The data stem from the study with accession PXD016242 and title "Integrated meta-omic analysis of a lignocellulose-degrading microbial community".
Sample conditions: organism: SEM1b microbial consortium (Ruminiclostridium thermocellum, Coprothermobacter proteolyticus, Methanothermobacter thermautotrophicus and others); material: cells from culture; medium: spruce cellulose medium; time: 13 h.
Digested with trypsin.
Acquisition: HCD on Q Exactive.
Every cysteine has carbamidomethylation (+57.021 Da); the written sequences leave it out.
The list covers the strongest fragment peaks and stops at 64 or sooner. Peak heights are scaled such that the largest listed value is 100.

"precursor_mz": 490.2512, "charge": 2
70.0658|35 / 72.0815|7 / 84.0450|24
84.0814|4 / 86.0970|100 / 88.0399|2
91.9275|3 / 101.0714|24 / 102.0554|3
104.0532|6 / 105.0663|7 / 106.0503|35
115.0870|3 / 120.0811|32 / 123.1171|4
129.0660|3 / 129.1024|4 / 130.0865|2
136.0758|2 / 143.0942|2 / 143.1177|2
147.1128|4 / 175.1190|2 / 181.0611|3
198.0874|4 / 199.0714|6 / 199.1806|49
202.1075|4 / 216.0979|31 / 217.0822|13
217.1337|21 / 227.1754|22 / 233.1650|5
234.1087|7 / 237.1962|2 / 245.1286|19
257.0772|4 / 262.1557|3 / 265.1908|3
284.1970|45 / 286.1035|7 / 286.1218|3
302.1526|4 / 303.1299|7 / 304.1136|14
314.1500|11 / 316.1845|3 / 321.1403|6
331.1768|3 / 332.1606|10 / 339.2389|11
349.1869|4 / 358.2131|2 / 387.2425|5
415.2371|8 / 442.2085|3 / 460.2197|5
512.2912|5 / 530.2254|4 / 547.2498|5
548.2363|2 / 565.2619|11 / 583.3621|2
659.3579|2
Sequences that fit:
1. LLGMPFSQS | near certain
Chemical formula: C44H70N10O13S
Calculated mass: 978.4845 Da
Mass error: +3.5 ppm
Explained intensity: 82%
Bond coverage: 7 of 8
Protein: Large ribosomal subunit protein uL5 (rplE, A3DJI4)
Observed mass: 978.488 Da
Marked peaks: 86.0970 = Imm-L/I, 199.1806 = a2+, 284.1970 = b3+, 70.0658 = Imm-P, 106.0503 = y1+, 120.0811 = Imm-F, 216.0979 = y2-H2O+, 101.0714 = Imm-Q, 84.0450 = Imm-Q-NH3, 227.1754 = b2+, 217.1337 = internal PF-CO, 245.1286 = internal PF, 304.1136 = y3-NH3+, 217.0822 = y2-NH3+, 314.1500 = internal PFS-H2O, 565.2619 = y5+, 332.1606 = internal PFS, 415.2371 = b4+, 303.1299 = y3-H2O+, 234.1087 = y2+, 104.0532 = Imm-M, 321.1403 = y3+, 547.2498 = y5-H2O+, 460.2197 = internal PFSQ, 387.2425 = a4+, 512.2912 = b5+, 302.1526 = internal LGM, 286.1218 = internal GMP, 659.3579 = b6+, 548.2363 = y5-NH3+, 88.0399 = y1-H2O+